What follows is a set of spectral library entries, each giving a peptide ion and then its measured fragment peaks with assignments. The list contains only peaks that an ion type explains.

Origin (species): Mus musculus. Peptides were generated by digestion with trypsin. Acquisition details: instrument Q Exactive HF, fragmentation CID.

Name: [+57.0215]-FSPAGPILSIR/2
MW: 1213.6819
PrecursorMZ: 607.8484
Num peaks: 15
264.135 5 a2
274.119 2 b2-H2O
292.129 5 b2
375.233 4 y3
436.254 2 internal-PAGPI
488.321 3 y4
505.804 1 y10^2
549.337 1 internal-PAGPIL
601.406 2 y5
698.456 14 y6
755.479 24 y7
826.516 17 y8
906.552 2 y9-NH3
923.567 100 y9
1010.602 11 y10
Reliability: highly likely, 85%